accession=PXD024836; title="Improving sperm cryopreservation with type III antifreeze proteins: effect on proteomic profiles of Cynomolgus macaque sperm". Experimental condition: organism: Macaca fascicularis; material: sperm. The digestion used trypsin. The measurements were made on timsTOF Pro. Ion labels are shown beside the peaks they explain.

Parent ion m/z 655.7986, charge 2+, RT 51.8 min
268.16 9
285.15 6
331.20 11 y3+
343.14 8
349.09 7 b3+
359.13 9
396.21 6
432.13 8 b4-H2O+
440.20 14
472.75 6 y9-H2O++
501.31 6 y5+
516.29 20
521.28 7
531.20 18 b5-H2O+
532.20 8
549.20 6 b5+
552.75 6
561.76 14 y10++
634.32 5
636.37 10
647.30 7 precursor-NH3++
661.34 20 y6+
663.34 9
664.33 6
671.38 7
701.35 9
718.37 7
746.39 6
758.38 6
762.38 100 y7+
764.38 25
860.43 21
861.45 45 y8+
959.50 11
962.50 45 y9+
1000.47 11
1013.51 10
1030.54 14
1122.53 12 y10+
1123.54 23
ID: GMC(cam)TVTC(cam)GIGVR
Probability correct: 0.99
Next best: n/a
Modified residues: carbamidomethylation on C3 and carbamidomethylation on C7
Chemical formula: C51H91N17O17S3
Monoisotopic mass: 1309.5941 Da
Matched intensity: 53%
Backbone bonds with an ion: 7 of 11
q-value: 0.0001
Precursor neutral mass: 1309.583 Da
Specificity: one end was not made by the enzyme
Stretches of unproven order: G1-M2, G8-I9, G10-R12